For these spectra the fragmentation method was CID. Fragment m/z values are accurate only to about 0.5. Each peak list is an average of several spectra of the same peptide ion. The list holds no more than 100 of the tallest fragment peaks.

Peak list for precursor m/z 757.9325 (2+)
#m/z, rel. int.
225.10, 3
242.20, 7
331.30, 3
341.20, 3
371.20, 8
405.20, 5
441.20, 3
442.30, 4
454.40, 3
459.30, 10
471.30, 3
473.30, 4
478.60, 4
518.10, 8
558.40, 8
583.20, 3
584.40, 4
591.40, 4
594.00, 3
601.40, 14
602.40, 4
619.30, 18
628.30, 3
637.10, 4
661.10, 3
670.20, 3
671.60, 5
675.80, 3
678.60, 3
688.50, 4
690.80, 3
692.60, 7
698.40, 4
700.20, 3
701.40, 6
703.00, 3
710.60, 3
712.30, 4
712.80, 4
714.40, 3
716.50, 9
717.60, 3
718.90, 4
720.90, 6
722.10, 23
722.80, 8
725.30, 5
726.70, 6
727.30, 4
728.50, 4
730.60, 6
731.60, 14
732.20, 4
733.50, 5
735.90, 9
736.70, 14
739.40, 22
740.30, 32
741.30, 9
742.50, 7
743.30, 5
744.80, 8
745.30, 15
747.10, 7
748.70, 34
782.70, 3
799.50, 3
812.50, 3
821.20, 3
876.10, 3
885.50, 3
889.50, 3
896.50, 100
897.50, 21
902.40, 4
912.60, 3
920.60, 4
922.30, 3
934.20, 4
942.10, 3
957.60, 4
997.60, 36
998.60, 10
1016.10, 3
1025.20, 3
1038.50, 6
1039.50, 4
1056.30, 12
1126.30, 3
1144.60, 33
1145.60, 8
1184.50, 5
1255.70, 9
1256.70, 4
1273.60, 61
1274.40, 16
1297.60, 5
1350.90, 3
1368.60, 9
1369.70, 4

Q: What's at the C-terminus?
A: Lysine, written K.

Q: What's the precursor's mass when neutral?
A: Neutral mass: 1513.850 Da; formula: (m/z − 1.00728) × 2.

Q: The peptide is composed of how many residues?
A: Length: 13 residues.

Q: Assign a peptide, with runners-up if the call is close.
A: {"IQEFTPQLVQLAK": "secure"}

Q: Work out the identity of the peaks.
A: 225.10 = b2-NH3, 242.20 = b2, 331.30 = y3, 371.20 = b3, 442.30 = y4-NH3, 459.30 = y4, 518.10 = b4, 558.40 = y5, 601.40 = b5-H2O, 619.30 = b5, 698.40 = b6-H2O, 716.50 = b6, 717.60 = b6 M+1, 748.70 = parent-H2O 2+, 799.50 = y7, 896.50 = y8, 897.50 = y8 M+1, 957.60 = b8, 997.60 = y9, 998.60 = y9 M+1, 1038.50 = b9-H2O, 1056.30 = b9, 1144.60 = y10, 1145.60 = y10 M+1, 1184.50 = b10, 1255.70 = y11-H2O, 1273.60 = y11, 1274.40 = y11 M+1, 1297.60 = b11, 1368.60 = b12, 1369.70 = b12 M+1

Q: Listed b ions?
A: b2, b3, b4, b5, b6, b8, b9, b10, b11 and b12.